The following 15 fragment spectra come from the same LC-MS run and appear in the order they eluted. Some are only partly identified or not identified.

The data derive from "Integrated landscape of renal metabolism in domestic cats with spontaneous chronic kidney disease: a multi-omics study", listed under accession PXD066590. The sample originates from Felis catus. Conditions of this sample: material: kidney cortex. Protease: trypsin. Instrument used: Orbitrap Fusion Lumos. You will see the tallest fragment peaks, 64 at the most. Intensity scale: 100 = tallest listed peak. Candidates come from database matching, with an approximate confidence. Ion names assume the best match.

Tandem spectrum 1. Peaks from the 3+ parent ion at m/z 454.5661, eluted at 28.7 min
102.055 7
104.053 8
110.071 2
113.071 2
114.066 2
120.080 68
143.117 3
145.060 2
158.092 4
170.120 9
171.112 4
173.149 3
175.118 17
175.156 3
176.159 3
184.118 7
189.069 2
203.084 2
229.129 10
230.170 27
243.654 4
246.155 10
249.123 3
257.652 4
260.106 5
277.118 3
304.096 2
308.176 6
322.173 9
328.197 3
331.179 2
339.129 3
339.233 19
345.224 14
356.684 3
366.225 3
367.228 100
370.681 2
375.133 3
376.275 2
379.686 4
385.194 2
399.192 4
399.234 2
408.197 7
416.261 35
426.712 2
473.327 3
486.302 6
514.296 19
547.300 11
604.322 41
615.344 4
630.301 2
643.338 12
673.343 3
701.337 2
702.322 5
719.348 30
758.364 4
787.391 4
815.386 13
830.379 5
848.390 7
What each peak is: {"175.118": "y1 +R", "246.155": "y2 +A", "345.224": "y3 +V", "416.261": "y4 +A", "547.300": "y5 +M", "604.322": "y6 +G", "719.348": "y7 +N[+0.9840]", "848.390": "y8 +E", "367.228": "b1 +[+229.1629]-H", "184.118": "b1++", "514.296": "b2 +F", "257.652": "b2++", "643.338": "b3 +E", "322.173": "b3++", "758.364": "b4 +N[+0.9840]", "379.686": "b4++", "815.386": "b5 +G", "408.197": "b5++", "158.092": "y1-NH3", "229.129": "y2-NH3", "328.197": "y3-NH3", "399.234": "y4-NH3", "702.322": "y7-NH3", "830.379": "y8-H2O", "370.681": "b4-H2O++", "399.192": "b5-H2O++", "339.233": "a1", "486.302": "a2", "615.344": "a3", "787.391": "a5", "143.117": "int AV-CO", "171.112": "int AV", "189.069": "int GM", "203.084": "int MA", "249.123": "int FE-CO", "260.106": "int GMA", "277.118": "int FE", "304.096": "int N[+0.9840]GM", "375.133": "int N[+0.9840]GMA", "102.055": "immonium E", "104.053": "immonium M", "110.071": "immonium H", "120.080": "immonium F", "230.170": "whole tag"}
Potential peptides:
1. [+229.1629]-HFEN[+0.9840]GMAVAR: 99%
Cleavages seen: 9 of 9

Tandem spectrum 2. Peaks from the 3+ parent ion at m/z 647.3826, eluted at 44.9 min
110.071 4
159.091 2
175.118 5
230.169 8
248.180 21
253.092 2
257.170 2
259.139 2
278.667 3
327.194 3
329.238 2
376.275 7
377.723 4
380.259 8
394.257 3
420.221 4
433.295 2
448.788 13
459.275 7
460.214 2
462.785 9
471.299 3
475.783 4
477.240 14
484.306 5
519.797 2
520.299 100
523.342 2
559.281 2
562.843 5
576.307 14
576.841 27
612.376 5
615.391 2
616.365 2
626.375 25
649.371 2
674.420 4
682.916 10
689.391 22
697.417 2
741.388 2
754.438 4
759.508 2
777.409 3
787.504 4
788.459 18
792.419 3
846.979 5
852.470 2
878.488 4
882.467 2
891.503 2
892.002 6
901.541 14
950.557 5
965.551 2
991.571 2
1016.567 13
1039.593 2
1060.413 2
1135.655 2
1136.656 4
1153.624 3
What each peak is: {"175.118": "y1 +R", "459.275": "y4 +GAR", "278.667": "y5++ +P", "612.376": "y10++", "754.438": "y14++", "159.091": "immonium W", "230.169": "whole tag"}
Potential peptides:
1. [+229.1629]-MAAAAARWVLLPGARR via the M+1 peak: 40%

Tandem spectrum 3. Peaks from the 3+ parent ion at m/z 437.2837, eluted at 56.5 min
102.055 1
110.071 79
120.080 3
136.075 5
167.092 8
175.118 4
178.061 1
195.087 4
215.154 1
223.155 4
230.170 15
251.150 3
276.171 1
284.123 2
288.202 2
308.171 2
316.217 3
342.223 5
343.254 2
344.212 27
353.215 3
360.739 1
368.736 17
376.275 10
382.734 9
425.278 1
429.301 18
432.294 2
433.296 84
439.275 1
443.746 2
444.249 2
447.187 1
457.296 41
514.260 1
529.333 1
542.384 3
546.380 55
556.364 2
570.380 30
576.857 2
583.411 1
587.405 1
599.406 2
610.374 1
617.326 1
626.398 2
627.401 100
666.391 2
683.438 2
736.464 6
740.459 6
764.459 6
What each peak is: {"376.275": "y1 +K[+229.1629]", "433.296": "y2 +G", "546.380": "y3 +L", "683.438": "y4 +H", "342.223": "y4++", "740.459": "y5 +G", "344.212": "b1 +[+229.1629]-N", "457.296": "b2 +I", "570.380": "b3 +L", "627.401": "b4 +G", "764.459": "b5 +H", "382.734": "b5++", "439.275": "b6++ +L", "610.374": "b4-NH3", "316.217": "a1", "429.301": "a2", "542.384": "a3", "599.406": "a4", "736.464": "a5", "167.092": "int GH-CO", "195.087": "int GH", "223.155": "int HL-CO", "251.150": "int HL", "308.171": "int LGH", "110.071": "immonium H", "230.170": "whole tag"}
Potential peptides:
1. [+229.1629]-NILGHLGK[+229.1629]: 99%
Cleavages seen: 7 of 7
Peptide ends: one end was not made by the enzyme

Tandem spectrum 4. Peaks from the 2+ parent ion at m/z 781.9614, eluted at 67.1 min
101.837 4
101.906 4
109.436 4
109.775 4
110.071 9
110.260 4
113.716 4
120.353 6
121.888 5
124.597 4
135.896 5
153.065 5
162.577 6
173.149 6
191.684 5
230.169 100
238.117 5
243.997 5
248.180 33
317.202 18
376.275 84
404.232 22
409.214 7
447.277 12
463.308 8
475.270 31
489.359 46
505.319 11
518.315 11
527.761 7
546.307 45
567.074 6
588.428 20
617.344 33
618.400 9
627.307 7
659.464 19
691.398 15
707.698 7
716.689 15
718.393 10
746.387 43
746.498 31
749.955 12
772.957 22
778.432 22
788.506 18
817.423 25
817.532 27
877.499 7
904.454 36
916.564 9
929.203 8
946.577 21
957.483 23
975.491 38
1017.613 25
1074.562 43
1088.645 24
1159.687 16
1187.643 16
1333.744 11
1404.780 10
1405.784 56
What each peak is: {"376.275": "y1 +K[+229.1629]", "489.359": "y2 +L", "588.428": "y3 +V", "659.464": "y4 +A", "746.498": "y5 +S", "817.532": "y6 +A", "946.577": "y7 +E", "1017.613": "y8 +A", "1088.645": "y9 +A", "1159.687": "y10 +A", "317.202": "b1 +[+229.1629]-S", "404.232": "b2 +S", "475.270": "b3 +A", "546.307": "b4 +A", "617.344": "b5 +A", "746.387": "b6 +E", "817.423": "b7 +A", "904.454": "b8 +S", "975.491": "b9 +A", "1074.562": "b10 +V", "1187.643": "b11 +L", "957.483": "b9-H2O", "447.277": "a3", "518.315": "a4", "718.393": "a6", "772.957": "precursor-H2O++", "230.169": "whole tag"}
Potential peptides:
1. [+229.1629]-SSAAAEASAVLK[+229.1629]: 99%
Cleavages seen: 11 of 11
Peptide ends: one end was not made by the enzyme

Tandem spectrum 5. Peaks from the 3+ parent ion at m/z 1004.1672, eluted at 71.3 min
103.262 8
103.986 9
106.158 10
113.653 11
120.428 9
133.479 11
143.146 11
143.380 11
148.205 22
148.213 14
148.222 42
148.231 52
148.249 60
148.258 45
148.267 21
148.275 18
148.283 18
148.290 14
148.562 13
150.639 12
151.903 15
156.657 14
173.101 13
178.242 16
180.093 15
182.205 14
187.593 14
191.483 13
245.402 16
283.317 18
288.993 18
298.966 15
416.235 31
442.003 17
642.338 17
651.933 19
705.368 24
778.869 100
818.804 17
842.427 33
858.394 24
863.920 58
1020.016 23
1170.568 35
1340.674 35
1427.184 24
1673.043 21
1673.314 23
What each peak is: {"705.368": "y6", "842.427": "y7 +H", "1170.568": "y10 +AQE", "642.338": "y11++ +I", "1340.674": "y12 +G", "416.235": "b2 +[+229.1629]-AD", "778.869": "b14++", "863.920": "b16++ +LG", "1020.016": "b19++ +IAQ"}
Potential peptides:
1. [+229.1629]-ADSRPGGLPSGGC[+57.0215]DLGIAQEHMQAVTR via the M+1 peak: 90%
Cleavages seen: 8 of 26

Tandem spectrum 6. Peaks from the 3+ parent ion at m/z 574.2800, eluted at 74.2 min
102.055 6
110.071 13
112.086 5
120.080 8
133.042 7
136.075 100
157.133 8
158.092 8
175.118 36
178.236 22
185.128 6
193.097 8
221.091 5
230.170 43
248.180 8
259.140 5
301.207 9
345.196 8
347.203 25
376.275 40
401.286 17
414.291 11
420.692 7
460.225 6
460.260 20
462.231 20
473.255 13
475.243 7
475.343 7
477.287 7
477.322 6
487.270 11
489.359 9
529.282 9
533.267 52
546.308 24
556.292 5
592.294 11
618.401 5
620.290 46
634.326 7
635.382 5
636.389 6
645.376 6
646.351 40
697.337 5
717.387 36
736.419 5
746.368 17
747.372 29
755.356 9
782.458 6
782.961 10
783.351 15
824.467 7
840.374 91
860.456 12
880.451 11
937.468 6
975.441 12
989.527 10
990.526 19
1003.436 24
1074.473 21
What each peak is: {"175.118": "y1 +R", "347.203": "y3 +AT", "462.231": "y4 +D", "533.267": "y5 +A", "646.351": "y6 +L", "717.387": "y7 +A", "880.451": "y8 +Y", "937.468": "y9 +G", "460.260": "b2 +[+229.1629]-TE", "620.290": "b3 +C[+57.0215]", "783.351": "b4 +Y", "840.374": "b5 +G", "1003.436": "b6 +Y", "1074.473": "b7 +A", "158.092": "y1-NH3", "259.140": "y2-NH3", "592.294": "a3", "755.356": "a4", "975.441": "a6", "157.133": "int AL-CO", "185.128": "int AL", "193.097": "int YG-CO", "221.091": "int YG", "102.055": "immonium E", "112.086": "immonium R-NH3", "133.042": "immonium C(cam)", "136.075": "immonium Y", "230.170": "whole tag"}
Potential peptides:
1. [+229.1629]-TEC[+57.0215]YGYALADATR via the M+1 peak: 99%
Cleavages seen: 10 of 12

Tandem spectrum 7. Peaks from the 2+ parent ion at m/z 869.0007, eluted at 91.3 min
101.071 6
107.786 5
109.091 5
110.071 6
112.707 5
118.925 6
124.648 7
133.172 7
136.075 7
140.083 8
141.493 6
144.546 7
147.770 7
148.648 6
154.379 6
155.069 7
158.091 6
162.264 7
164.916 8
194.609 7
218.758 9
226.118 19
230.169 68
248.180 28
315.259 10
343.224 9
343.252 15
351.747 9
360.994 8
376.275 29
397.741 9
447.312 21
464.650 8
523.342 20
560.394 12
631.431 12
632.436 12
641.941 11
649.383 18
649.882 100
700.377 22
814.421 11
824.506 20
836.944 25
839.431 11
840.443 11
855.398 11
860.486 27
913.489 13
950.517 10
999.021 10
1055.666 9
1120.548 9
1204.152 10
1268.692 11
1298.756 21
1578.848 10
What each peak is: {"376.275": "y1 +K[+229.1629]", "447.312": "y2 +A", "560.394": "y3 +I", "824.506": "y5 +YT", "343.252": "b1 +[+229.1629]-L", "700.377": "b4 +QNN[+0.9840]", "814.421": "b5 +N", "913.489": "b6 +V", "315.259": "a1", "860.486": "precursor-NH3++", "101.071": "immonium Q", "136.075": "immonium Y", "230.169": "whole tag"}
Potential peptides:
1. [+229.1629]-LQNN[+0.9840]NVYTIAK[+229.1629]: 65%
2. [+229.1629]-LQN[+0.9840]NNVYTIAK[+229.1629]: 25%
3. [+229.1629]-LQ[+0.9840]NNNVYTIAK[+229.1629]: 5%

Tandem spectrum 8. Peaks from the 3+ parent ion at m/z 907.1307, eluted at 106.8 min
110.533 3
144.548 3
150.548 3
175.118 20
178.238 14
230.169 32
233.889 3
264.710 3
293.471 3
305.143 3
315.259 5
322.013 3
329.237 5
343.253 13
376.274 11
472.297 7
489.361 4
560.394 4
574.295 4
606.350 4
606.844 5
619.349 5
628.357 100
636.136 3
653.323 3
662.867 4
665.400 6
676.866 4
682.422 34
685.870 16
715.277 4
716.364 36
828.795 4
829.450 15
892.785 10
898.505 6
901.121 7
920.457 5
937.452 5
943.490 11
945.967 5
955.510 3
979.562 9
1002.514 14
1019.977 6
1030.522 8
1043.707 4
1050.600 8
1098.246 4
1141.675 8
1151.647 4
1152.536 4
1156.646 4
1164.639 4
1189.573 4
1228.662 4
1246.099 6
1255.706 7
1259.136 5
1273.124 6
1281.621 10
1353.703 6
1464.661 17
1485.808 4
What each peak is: {"175.118": "y1 +R", "682.422": "y6", "1255.706": "y12", "628.357": "y12++", "685.870": "y13++ +N[+0.9840]", "945.967": "y18++", "1002.514": "y19++ +I", "343.253": "b1 +[+229.1629]-L", "472.297": "b2 +E", "716.364": "b4 +ED", "829.450": "b5 +I", "943.490": "b6 +N", "1030.522": "b7 +S", "1464.661": "b11", "1273.124": "b22++", "665.400": "y6-NH3", "979.562": "y9-NH3", "1050.600": "y10-NH3", "1151.647": "y11-NH3", "619.349": "y12-H2O++", "1353.703": "y13-NH3", "676.866": "y13-H2O++", "937.452": "y18-NH3++", "315.259": "a1", "901.121": "precursor-H2O+++", "230.169": "whole tag"}
Potential peptides:
1. [+229.1629]-LEEDINSSMTN[+0.9840]STAASRPPVTLR: 90%
Cleavages seen: 10 of 22

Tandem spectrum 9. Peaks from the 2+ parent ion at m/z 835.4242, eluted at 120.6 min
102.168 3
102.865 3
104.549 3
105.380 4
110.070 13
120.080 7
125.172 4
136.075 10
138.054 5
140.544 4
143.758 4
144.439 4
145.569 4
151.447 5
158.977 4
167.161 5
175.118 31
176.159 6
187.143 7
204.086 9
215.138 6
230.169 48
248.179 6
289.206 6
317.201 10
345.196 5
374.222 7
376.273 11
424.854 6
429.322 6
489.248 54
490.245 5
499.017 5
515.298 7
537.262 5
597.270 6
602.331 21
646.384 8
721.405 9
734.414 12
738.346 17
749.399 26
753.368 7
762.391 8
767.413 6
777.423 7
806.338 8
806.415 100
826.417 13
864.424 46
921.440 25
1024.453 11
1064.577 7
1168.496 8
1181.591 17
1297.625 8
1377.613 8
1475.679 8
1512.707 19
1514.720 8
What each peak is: {"175.118": "y1 +R", "646.384": "y6", "806.415": "y7 +C[+57.0215]", "921.440": "y8 +N[+0.9840]", "1181.591": "y10 +LF", "317.201": "b1 +[+229.1629]-S", "374.222": "b2 +G", "489.248": "b3 +D", "602.331": "b4 +L", "749.399": "b5 +F", "864.424": "b6 +N[+0.9840]", "1024.453": "b7 +C[+57.0215]", "289.206": "a1", "721.405": "a5", "826.417": "precursor-H2O++", "187.143": "int LT-CO", "215.138": "int LT", "120.080": "immonium F", "230.169": "whole tag"}
Potential peptides:
1. [+229.1629]-SGDLFN[+0.9840]C[+57.0215]GSLTIR: 99%
Cleavages seen: 8 of 12

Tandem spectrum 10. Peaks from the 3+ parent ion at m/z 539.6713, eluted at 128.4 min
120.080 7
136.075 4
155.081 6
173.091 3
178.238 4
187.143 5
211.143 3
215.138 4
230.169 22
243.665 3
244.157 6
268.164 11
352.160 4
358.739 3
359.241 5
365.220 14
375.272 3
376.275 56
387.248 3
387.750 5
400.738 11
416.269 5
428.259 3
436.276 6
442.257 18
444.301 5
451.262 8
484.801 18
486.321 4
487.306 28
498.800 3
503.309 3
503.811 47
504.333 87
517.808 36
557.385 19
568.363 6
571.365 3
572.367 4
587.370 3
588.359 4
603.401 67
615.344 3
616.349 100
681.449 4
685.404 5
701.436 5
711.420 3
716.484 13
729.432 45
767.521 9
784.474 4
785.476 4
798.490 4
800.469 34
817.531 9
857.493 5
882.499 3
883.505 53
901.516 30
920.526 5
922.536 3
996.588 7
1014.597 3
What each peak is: {"376.275": "y1 +K[+229.1629]", "504.333": "y2 +Q", "603.401": "y3 +V", "716.484": "y4 +I", "901.516": "b6", "451.262": "b6++", "1014.597": "b7 +I", "486.321": "y2-H2O", "487.306": "y2-NH3", "244.157": "y2-NH3++", "883.505": "b6-H2O", "442.257": "b6-H2O++", "996.588": "b7-H2O", "498.800": "b7-H2O++", "701.436": "int TEK[+229.1629]I", "230.169": "whole tag"}
Potential peptides:
1. ETEK[+229.1629]IAIVQK[+229.1629]: 55%

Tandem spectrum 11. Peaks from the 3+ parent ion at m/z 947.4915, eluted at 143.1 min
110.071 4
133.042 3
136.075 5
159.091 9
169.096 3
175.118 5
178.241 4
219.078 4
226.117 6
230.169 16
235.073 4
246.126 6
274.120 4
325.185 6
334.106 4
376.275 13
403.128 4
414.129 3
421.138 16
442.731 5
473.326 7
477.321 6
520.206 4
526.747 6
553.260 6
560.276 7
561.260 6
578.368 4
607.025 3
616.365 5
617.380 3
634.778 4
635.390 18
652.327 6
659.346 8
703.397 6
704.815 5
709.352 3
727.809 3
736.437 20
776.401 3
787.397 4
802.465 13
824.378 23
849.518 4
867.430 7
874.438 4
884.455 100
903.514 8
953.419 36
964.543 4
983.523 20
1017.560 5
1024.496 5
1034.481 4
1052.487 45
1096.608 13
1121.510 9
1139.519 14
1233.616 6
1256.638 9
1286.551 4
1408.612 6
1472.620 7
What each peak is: {"376.275": "y1 +K[+229.1629]", "477.321": "y2 +T", "578.368": "y3 +T", "635.390": "y4 +G", "736.437": "y5 +T", "849.518": "y6 +I", "964.543": "y7 +D", "616.365": "b3 +[+229.1629]-LLC[+57.0215]", "703.397": "b4 +S", "802.465": "b5 +V", "903.514": "b6 +T", "1017.560": "b8 +GG", "1233.616": "b10 +TD", "617.380": "y4-H2O", "133.042": "immonium C(cam)", "159.091": "immonium W", "230.169": "whole tag"}
Potential peptides:
1. [+229.1629]-LLC[+57.0215]SVTGGTDQAQWEDITGTTK[+229.1629] via the M+1 peak: 99%
Cleavages seen: 13 of 21

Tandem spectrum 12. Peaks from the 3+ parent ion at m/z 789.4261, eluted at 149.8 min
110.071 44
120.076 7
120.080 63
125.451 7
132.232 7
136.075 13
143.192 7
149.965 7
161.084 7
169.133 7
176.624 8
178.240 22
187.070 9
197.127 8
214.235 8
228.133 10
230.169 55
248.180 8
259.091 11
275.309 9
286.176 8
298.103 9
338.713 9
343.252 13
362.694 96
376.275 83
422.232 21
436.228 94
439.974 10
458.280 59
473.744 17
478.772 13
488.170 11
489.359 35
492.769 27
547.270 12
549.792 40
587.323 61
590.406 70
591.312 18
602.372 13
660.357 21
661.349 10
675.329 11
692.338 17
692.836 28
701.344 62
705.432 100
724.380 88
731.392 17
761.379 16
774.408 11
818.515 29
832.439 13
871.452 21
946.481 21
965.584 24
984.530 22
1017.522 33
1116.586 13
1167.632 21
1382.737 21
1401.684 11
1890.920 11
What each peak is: {"376.275": "y1 +K[+229.1629]", "489.359": "y2 +I", "590.406": "y3 +T", "705.432": "y4 +D", "818.515": "y5 +L", "965.584": "y6 +F", "1382.737": "y10", "343.252": "b1 +[+229.1629]-L", "458.280": "b2 +N[+0.9840]", "587.323": "b3 +E", "724.380": "b4 +H", "362.694": "b4++", "871.452": "b5 +F", "436.228": "b5++", "984.530": "b6 +L", "492.769": "b6++", "549.792": "b7++ +N", "1401.684": "b10 +TSD", "701.344": "b10++", "946.481": "y14-NH3++", "591.312": "b8-H2O++", "692.338": "b10-H2O++", "692.836": "b10-NH3++", "228.133": "int LN", "110.071": "immonium H", "120.080": "immonium F", "230.169": "whole tag"}
Potential peptides:
1. [+229.1629]-LN[+0.9840]EHFLNTSDFLDTIK[+229.1629]: 99%
Cleavages seen: 13 of 15

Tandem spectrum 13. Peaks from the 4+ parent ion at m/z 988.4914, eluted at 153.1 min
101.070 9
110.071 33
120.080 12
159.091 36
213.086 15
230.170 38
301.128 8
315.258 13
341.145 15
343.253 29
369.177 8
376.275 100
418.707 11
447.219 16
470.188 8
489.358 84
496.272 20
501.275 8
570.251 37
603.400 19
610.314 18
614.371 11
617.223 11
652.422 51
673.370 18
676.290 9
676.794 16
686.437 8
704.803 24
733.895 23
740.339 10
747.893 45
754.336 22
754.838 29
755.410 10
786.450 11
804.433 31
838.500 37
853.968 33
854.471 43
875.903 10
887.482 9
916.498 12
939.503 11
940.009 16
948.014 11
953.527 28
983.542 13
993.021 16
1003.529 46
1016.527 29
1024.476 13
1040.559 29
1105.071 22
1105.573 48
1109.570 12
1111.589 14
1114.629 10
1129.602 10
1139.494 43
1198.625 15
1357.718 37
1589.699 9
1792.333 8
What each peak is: {"376.275": "y1 +K[+229.1629]", "489.358": "y2 +L", "652.422": "y3 +Y", "838.500": "y4 +W", "953.527": "y5 +D", "1040.559": "y6 +S", "1111.589": "y7 +A", "1198.625": "y8 +S", "343.253": "b1 +[+229.1629]-L", "887.482": "b6", "1016.527": "b7 +E", "1129.602": "b8 +I", "1357.718": "b10 +ID", "747.893": "b11++ +H", "804.433": "b12++ +I", "853.968": "b13++ +V", "939.503": "b15++ +GN", "1003.529": "b16++ +Q", "1109.570": "b18++ +PD", "315.258": "a1", "213.086": "int PD", "341.145": "int QPD", "470.188": "int PDQE", "617.223": "int PDQEM[+15.9949]", "101.070": "immonium Q", "110.071": "immonium H", "159.091": "immonium W", "230.170": "whole tag", "854.471": "b13++ iso1", "940.009": "b15++ iso1"}
Potential peptides:
1. [+229.1629]-LPSC[+57.0215]SLEIIDHIVGNQPDQEM[+15.9949]ESASDWYLK[+229.1629] via the M+2 peak: 98%
Cleavages seen: 19 of 29

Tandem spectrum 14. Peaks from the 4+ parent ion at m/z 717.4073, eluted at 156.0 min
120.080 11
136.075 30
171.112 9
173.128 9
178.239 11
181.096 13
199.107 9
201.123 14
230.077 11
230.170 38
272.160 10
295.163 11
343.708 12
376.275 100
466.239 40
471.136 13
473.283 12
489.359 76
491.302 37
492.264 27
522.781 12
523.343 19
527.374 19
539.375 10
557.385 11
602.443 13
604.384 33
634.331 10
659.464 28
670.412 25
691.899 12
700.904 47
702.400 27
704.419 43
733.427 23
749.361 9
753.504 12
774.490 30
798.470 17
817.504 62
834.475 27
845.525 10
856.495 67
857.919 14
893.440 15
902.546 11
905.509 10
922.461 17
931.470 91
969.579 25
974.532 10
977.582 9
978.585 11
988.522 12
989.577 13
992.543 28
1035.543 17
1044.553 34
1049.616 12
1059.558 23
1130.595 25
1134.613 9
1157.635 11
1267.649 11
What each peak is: {"376.275": "y1 +K[+229.1629]", "489.359": "y2 +L", "602.443": "y3 +I", "659.464": "y4 +G", "774.490": "y5 +N[+0.9840]", "845.525": "y6 +A", "902.546": "y7 +G", "989.577": "y8 +S", "557.385": "b3 +[+229.1629]-IIT", "704.419": "b4 +M[+15.9949]", "817.504": "b5 +L", "539.375": "b3-H2O", "753.504": "b5-CH4SO", "136.075": "immonium Y", "230.170": "whole tag"}
Potential peptides:
1. [+229.1629]-IITM[+15.9949]LPTSINAIEAYSGAN[+0.9840]GILK[+229.1629] via the M+1 peak: 90%
Cleavages seen: 11 of 22

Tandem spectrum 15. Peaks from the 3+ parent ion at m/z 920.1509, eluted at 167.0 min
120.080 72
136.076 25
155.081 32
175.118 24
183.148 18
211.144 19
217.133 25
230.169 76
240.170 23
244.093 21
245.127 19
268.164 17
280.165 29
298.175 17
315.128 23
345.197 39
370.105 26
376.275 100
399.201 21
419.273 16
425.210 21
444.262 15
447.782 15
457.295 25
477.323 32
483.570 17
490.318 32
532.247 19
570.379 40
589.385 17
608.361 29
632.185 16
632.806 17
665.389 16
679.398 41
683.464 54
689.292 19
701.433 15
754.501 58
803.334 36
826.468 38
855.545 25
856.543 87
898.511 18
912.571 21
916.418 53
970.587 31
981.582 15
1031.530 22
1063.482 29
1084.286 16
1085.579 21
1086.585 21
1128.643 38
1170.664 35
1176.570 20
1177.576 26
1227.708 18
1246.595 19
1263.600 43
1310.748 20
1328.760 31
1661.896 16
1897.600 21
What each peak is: {"376.275": "y1 +K[+229.1629]", "477.323": "y2 +T", "608.361": "y3 +M", "679.398": "y4 +A", "826.468": "y5 +F", "1085.579": "y8 +STA", "345.197": "b1 +[+229.1629]-N[+0.9840]", "689.292": "b4 +DND", "803.334": "b5 +N", "916.418": "b6 +I", "1063.482": "b7 +F", "1176.570": "b8 +L", "1263.600": "b9 +S", "280.165": "int LSP-H2O", "298.175": "int LSP", "120.080": "immonium F", "230.169": "whole tag", "1086.585": "y8 iso1", "1177.576": "b8 iso1"}
Potential peptides:
1. [+229.1629]-N[+0.9840]DNDNIFLSPLSISTAFAMTK[+229.1629]: 95%
2. [+229.1629]-NDN[+0.9840]DNIFLSPLSISTAFAMTK[+229.1629]: 5%
Cleavages seen: 13 of 20